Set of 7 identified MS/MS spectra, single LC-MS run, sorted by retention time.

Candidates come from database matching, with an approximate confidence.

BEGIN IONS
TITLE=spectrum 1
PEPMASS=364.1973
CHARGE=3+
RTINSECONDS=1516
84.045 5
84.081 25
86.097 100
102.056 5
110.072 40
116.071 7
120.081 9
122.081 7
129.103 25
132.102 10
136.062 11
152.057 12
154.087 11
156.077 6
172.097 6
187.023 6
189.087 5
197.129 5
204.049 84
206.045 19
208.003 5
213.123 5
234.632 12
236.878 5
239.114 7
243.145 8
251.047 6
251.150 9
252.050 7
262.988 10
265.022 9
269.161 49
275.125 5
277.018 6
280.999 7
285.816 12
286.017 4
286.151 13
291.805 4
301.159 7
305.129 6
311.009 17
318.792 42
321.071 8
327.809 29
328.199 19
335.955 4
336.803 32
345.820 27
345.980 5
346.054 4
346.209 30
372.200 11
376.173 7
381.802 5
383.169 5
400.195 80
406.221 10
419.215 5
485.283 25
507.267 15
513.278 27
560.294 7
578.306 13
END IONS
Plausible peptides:
1. RENIATHHL 0.99
Calculated mass: 1089.5679 Da
Share of listed intensity explained: 42%
Bonds covered: 7 of 8
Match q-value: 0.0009
Species: Homo sapiens
Order not shown by the fragments: R1-E2
Labelled peaks:
86.10  immonium L/I
400.20  b(3)
269.16  y(2)
110.07  immonium H
513.28  b(4)
485.28  a(4)
507.27  y(4)
578.31  y(5)
286.15  b(2)
372.20  a(3)
132.10  y(1)
406.22  y(3)
251.15  y(2)-18
376.17  int THH
560.29  y(5)-18
383.17  b(3)-17
84.05  immonium E-18
102.06  immonium E

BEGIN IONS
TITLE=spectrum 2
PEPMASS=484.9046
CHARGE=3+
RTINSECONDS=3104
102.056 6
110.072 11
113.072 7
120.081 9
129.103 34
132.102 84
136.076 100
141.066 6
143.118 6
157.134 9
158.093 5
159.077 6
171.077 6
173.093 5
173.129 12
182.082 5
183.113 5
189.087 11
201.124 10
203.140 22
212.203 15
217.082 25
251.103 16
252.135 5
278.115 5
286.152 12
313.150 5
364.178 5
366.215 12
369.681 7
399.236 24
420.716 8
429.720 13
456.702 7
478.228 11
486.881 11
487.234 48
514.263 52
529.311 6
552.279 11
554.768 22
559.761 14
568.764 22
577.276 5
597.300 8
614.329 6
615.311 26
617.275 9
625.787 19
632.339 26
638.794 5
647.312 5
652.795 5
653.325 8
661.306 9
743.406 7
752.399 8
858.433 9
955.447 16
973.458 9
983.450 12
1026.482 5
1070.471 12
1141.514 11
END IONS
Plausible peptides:
1. REIDTKDDYNAL 0.99
Calculated mass: 1451.6892 Da
Share of listed intensity explained: 61%
Bonds covered: 10 of 11
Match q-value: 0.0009
Species: Homo sapiens
Order not shown by the fragments: R1-E2
Labelled peaks:
136.08  immonium Y
132.10  y(1)
514.26  b(4)
487.23  b(8)^2+
615.31  b(5)
217.08  int DT
399.24  b(3)
203.14  y(2)
568.76  b(9)^2+
625.79  b(10)^2+
955.45  b(8)-18
559.76  b(9)-18^2+
429.72  b(7)^2+
286.15  b(2)
478.23  b(8)-18^2+
189.09  int DT-28
858.43  b(7)
661.31  b(11)^2+
617.28  b(10)-17^2+
973.46  b(8)
597.30  b(5)-18
420.72  b(7)-18^2+
743.41  b(6)
102.06  immonium E
278.12  int YN
652.80  b(11)-17^2+

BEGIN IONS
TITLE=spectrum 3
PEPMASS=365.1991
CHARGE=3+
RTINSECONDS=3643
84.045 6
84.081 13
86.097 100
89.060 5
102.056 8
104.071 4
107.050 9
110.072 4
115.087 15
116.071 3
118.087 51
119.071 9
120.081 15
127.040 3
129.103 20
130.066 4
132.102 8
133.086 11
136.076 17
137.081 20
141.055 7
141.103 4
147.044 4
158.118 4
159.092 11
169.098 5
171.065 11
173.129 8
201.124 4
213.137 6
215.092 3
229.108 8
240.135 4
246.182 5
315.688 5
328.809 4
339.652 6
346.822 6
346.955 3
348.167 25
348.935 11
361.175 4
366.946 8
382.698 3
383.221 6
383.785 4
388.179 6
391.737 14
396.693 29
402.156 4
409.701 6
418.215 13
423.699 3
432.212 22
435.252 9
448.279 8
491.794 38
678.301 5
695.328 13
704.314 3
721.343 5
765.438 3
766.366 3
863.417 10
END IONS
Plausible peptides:
1. KEHWNPAIV 0.99
Calculated mass: 1092.5716 Da
Share of listed intensity explained: 47%
Bonds covered: 4 of 8
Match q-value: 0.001
Species: Homo sapiens
Order not shown by the fragments: K1-N5
Labelled peaks:
86.10  immonium L/I
118.09  y(1)
396.69  b(6)^2+
348.17  b(5)^2+
432.21  b(7)^2+
695.33  b(5)
84.08  immonium K-17
159.09  immonium W
863.42  b(7)
102.06  immonium E
339.65  b(5)-17^2+
388.18  b(6)-17^2+
84.05  immonium E-18
169.10  int PA
678.30  b(5)-17
110.07  immonium H
240.14  b(2)-18
141.10  int PA-28
423.70  b(7)-17^2+

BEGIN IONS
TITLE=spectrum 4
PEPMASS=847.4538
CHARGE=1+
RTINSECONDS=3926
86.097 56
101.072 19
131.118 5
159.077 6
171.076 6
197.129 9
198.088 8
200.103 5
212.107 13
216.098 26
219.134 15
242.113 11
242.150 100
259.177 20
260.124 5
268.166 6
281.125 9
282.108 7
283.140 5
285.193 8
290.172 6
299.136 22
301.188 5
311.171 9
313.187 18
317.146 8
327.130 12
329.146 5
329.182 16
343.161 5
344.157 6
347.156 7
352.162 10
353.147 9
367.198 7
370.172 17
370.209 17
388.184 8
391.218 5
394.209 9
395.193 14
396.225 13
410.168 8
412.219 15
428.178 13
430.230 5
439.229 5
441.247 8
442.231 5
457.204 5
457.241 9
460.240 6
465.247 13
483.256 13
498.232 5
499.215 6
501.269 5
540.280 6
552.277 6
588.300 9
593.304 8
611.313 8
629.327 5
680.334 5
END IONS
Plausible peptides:
1. GALQSTASL 0.99
Calculated mass: 846.4447 Da
Share of listed intensity explained: 51%
Bonds covered: 5 of 8
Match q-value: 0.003
Species: Homo sapiens
Order not shown by the fragments: G1-L3, S8-L9
Labelled peaks:
242.15  b(3)
86.10  immonium L/I
299.14  int QST-18
101.07  a(2)
313.19  int ALQ
370.21  b(4)
329.18  int LQS
219.13  y(2)
242.11  int STA-18
457.24  b(5)
588.30  y(6)-18
311.17  int LQS-18
317.15  int QST
611.31  b(7)-18
388.18  int QSTA
347.16  int STAS
460.24  y(5)-18
290.17  y(3)
540.28  b(6)-18
430.23  int LQST
439.23  b(5)-18
629.33  b(7)
260.12  int STA
391.22  y(4)

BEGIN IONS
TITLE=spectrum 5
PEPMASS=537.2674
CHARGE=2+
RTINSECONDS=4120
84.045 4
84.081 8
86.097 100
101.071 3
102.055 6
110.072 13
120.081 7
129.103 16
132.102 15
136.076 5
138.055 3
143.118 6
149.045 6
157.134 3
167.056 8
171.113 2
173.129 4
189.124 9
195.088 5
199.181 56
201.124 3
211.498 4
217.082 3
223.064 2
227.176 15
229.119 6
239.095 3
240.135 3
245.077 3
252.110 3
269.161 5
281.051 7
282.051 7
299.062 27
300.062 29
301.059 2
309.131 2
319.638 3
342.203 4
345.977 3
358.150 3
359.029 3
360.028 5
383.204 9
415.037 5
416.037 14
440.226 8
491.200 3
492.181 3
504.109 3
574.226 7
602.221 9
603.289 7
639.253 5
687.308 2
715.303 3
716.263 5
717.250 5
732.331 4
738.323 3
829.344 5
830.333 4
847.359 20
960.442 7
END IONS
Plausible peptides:
1. ILDEYGHNL 0.99
Calculated mass: 1072.5189 Da
Share of listed intensity explained: 55%
Bonds covered: 7 of 8
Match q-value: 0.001
Species: Homo sapiens
Order not shown by the fragments: H7-N8
Labelled peaks:
86.10  immonium L/I
199.18  a(2)
847.36  y(7)
227.18  b(2)
132.10  y(1)
110.07  immonium H
383.20  y(3)
440.23  y(4)
960.44  y(8)
603.29  y(5)
229.12  y(2)-17
102.06  immonium E
195.09  int GH
136.08  immonium Y
829.34  y(7)-18
830.33  y(7)-17
732.33  y(6)
84.05  immonium E-18
342.20  b(3)
252.11  int HN
358.15  int YGH
217.08  int DE-28
715.30  y(6)-17
245.08  int DE
309.13  int GHN

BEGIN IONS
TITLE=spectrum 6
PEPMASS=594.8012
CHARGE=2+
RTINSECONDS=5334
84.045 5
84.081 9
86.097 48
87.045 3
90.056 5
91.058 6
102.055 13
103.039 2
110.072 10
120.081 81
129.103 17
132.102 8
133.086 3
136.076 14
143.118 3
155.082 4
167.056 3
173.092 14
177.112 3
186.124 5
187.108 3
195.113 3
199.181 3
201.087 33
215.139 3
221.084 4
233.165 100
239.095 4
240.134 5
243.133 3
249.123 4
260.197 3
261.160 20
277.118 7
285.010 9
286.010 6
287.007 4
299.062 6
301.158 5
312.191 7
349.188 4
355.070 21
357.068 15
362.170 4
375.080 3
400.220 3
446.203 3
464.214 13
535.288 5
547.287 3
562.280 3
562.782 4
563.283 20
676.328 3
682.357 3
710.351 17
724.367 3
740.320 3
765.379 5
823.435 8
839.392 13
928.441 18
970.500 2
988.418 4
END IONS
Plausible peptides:
1. FIYGKDVFEA 0.99
Calculated mass: 1187.5863 Da
Share of listed intensity explained: 61%
Bonds covered: 6 of 9
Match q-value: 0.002
Species: Homo sapiens
Order not shown by the fragments: F1-I2, G4-D6
Labelled peaks:
233.17  a(2)
120.08  immonium F
86.10  immonium L/I
201.09  y(2)-18
261.16  b(2)
928.44  y(8)
136.08  immonium Y
102.06  immonium E
464.21  int YGKD
84.08  immonium K-17
823.44  b(7)
277.12  int FE
765.38  y(7)
84.05  immonium E-18
90.06  y(1)
186.12  int GK
362.17  int DVF
349.19  int YGK
249.12  int FE-28
724.37  b(6)
400.22  int GKDV
970.50  b(8)

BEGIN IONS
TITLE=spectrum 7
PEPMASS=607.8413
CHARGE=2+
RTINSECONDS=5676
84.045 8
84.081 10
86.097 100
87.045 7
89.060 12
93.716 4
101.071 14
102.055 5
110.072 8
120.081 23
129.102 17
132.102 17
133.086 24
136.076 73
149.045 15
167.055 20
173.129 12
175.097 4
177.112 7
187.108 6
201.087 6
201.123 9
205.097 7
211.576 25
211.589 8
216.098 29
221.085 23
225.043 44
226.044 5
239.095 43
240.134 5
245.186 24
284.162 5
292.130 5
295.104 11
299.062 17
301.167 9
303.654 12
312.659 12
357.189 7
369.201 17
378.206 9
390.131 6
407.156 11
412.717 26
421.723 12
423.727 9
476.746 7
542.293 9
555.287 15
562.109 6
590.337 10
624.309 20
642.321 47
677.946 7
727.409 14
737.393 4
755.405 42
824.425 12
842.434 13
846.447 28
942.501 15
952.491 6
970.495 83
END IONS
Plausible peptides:
1. REAPTSLSQLL 0.99
Calculated mass: 1213.6667 Da
Share of listed intensity explained: 53%
Bonds covered: 7 of 10
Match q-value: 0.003
Species: Homo sapiens
Order not shown by the fragments: R1-A3, P4-T5
Labelled peaks:
86.10  immonium L/I
970.50  b(9)
642.32  b(6)
755.41  b(7)
216.10  int SQ
412.72  b(8)-18^2+
245.19  y(2)
624.31  b(6)-18
369.20  b(7)-18^2+
132.10  y(1)
942.50  a(9)
555.29  b(5)
727.41  a(7)
101.07  immonium Q
842.43  b(8)
173.13  int SL-28
312.66  b(6)-18^2+
824.43  b(8)-18
421.72  b(8)^2+
201.12  int SL
378.21  b(7)^2+
542.29  b(10)^2+
84.05  immonium E-18
357.19  b(3)
476.75  b(9)-18^2+
952.49  b(9)-18
201.09  int EA
102.06  immonium E
737.39  b(7)-18

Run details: The sample derives from Homo sapiens. The sample: strain: HAP1; material: cultured cells; extract: HLA class I immunopeptides (W6/32 immunoprecipitation). Prep note: protease digestion skipped. The instrument was Q Exactive HF, and the fragmentation method was HCD.